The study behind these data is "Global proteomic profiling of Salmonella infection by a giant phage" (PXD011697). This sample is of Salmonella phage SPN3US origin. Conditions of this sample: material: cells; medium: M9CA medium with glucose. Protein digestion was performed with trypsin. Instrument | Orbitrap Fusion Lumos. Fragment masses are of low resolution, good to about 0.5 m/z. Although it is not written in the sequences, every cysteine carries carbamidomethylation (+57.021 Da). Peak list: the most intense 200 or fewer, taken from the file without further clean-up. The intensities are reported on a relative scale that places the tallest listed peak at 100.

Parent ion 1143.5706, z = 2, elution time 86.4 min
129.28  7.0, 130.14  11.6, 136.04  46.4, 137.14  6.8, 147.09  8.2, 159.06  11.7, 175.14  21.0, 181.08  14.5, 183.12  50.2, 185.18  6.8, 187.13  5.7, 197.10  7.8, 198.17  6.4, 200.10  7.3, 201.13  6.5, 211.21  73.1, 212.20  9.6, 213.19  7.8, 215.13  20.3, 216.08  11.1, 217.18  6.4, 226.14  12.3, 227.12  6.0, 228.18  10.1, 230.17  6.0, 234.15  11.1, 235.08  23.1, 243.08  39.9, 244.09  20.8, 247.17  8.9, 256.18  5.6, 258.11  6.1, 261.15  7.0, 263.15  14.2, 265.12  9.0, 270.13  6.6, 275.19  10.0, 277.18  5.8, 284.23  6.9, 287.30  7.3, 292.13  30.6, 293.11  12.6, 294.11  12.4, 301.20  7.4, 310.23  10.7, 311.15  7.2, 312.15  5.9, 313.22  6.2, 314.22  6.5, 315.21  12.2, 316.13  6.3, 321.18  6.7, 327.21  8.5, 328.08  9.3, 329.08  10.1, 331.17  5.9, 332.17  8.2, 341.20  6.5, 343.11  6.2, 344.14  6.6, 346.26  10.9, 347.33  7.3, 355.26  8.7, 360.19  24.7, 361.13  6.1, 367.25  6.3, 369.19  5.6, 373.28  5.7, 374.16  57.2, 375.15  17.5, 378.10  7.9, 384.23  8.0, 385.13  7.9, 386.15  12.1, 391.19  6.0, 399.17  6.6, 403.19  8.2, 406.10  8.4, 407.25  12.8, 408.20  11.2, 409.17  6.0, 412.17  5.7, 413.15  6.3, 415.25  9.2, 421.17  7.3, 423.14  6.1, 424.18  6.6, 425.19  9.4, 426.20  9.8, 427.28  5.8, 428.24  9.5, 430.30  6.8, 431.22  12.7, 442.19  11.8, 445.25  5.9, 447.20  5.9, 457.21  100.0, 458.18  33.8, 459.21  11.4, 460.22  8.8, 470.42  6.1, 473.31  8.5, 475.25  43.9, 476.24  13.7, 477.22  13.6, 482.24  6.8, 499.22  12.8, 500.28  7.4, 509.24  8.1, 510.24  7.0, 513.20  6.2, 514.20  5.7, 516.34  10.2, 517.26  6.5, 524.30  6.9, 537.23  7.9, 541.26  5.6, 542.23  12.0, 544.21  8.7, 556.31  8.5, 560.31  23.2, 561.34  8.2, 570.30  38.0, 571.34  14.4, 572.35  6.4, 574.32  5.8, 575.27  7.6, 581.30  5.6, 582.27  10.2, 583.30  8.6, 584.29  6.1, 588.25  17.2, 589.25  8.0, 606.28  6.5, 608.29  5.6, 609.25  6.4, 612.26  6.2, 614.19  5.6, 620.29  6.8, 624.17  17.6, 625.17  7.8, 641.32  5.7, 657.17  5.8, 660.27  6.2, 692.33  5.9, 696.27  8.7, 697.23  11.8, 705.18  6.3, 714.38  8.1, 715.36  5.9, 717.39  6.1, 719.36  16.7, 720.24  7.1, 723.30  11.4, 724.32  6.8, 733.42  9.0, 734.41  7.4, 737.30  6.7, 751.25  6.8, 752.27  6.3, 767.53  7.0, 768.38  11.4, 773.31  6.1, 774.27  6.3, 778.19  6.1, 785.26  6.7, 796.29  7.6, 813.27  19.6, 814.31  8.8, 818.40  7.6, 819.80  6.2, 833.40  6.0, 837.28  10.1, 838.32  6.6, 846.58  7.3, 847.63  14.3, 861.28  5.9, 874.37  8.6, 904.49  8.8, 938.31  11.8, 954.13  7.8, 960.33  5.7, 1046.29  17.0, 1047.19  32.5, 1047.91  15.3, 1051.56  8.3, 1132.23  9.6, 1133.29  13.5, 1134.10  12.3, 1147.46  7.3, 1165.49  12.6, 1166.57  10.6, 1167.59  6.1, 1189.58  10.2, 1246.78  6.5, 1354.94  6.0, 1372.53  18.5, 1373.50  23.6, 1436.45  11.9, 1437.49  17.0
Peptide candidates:
* YVPLYTIPQCITNVM[Oxidation]GWSK [fairly confident]
Theoretical neutral mass: 2285.1224 Da
Precursor error: +1.8 ppm
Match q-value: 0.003
Species: Salmonella phage
Order not fixed by the main ion series: Y1-V2, Y5-T6, I7-C10, M15-W17
Assignments: 147.09: y1; 159.06: immonium W; 234.15: y2; 235.08: a2; 263.15: b2; 332.17: a3; 360.19: b3; 361.13: b3 13C; 403.19: y3-NH3; 445.25: a4; 473.31: b4; 608.29: a5; 624.17: y5; 625.17: y5 13C; 719.36: b6-H2O; 720.24: b6-H2O 13C; 723.30: y6; 724.32: y6 13C; 737.30: b6; 837.28: y7; 838.32: y7 13C; 938.31: y8; 1051.56: y9